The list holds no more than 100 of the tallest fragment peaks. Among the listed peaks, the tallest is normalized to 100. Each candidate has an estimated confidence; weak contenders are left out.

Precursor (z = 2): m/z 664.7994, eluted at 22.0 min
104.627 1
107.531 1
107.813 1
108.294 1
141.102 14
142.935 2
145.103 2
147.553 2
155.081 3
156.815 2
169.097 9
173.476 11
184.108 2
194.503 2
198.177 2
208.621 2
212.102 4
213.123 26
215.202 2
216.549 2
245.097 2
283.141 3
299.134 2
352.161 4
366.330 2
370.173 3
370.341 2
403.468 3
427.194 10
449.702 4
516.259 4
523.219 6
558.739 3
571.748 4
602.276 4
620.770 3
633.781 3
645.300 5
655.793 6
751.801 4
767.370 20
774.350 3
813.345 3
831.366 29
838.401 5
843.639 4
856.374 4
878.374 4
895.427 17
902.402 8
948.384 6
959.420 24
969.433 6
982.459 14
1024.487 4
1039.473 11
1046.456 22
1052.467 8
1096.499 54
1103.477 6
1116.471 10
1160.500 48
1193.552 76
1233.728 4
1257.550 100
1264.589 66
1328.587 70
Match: APGGSGAGEERM[+15.9949]PP (0.99)
Mods: oxidation on M12
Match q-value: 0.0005
Species: Homo sapiens
Precursor neutral mass: 1327.584 Da
Residues the ladder does not order: none
What each peak is: {"y2": 213.123, "y4": 516.259, "y5": 645.300, "y6": 774.350, "y7": 831.366, "y8": 902.402, "y9": 959.420, "y10": 1046.456, "y11": 1103.477, "y12": 1160.500, "y13": 1257.550, "b2": 169.097, "b4": 283.141, "b5": 370.173, "b6": 427.194, "b10": 813.345, "b11": 969.433, "b12": 1116.471, "b12++": 558.739, "y7-CH4SO": 767.370, "y8-CH4SO": 838.401, "y9-CH4SO": 895.427, "y10-CH4SO": 982.459, "y11-CH4SO": 1039.473, "y12-CH4SO": 1096.499, "y12-H2O++": 571.748, "y13-CH4SO": 1193.552, "y13-NH3++": 620.770, "b5-H2O": 352.161, "a2": 141.102, "prec-H2O++": 655.793, "prec": 1328.587, "int(PG)": 155.081, "int(PGG)": 212.102, "int(M[+15.9949]P)": 245.097, "int(PGGS)": 299.134}

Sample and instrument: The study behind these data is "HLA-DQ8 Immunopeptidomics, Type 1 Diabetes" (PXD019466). Sampled organism(s): Homo sapiens. Peptides presented by HLA-DQ8 were immunopurified from one EBV-transformed B lymphoblastoid cell line to identify linear, spliced and modified peptides. The design is a single sample split into HPLC fractions, with no comparison between conditions. The sample: material: B lymphoblastoid cells (EBV-transformed), HLA-DQ8 immunopurified peptides; extract: anti-HLA-DQ immunoaffinity, acid elution. No digest: the peptides were measured without adding a protease. For these measurements the instrument was Orbitrap Fusion.